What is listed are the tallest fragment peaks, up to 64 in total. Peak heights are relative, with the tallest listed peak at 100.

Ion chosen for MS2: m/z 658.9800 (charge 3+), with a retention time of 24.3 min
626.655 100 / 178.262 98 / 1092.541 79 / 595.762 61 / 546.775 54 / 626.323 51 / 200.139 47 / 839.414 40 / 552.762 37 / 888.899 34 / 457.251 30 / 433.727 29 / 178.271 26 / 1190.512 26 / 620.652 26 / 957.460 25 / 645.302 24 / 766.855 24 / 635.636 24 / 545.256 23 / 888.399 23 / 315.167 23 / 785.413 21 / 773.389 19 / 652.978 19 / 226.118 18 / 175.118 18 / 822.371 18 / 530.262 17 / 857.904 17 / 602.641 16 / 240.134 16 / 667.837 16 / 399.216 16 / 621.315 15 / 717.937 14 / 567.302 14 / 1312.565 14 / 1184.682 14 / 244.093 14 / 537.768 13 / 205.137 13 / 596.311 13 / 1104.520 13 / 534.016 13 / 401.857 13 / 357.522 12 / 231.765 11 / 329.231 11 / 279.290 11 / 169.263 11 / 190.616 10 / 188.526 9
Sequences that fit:
#1 AKDQGSVVPES(+79.97)PKDQGPR, probability 0.98
Modified residues: phosphorylation on S11; Formula: C79H132N25O32P; Error: -1.3 ppm; Backbone bonds with an ion: 8 of 17; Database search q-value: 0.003; Residues the ladder does not order: A1-K2, G5-V7, P9-S11, P12-D14, Q15-P17
Peak identities:
175.12: y1 +R
457.25: y4 +QGP
399.22: y7²⁺ +PKD
1190.51: y10 +PES(+79.97)
595.76: y10²⁺
645.30: y11²⁺ +V
766.86: y14²⁺ +GSV
888.40: y16²⁺ +DQ
200.14: b2 +AK
315.17: b3 +D
785.41: b8
433.73: y8-H3PO4²⁺
1092.54: y10-H3PO4
546.78: y10-H3PO4²⁺
596.31: y11-H3PO4²⁺
822.37: y15-NH3²⁺
839.41: y16-H3PO4²⁺
626.32: prec-H3PO4³⁺
652.98: prec-H2O³⁺
244.09: int(DQ)
626.66: prec-H3PO4³⁺+i
888.90: y16²⁺+i

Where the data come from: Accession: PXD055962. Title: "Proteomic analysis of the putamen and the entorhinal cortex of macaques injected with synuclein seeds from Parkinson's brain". The proteins had been digested by trypsin. Acquisition: HCD on Orbitrap Fusion Lumos.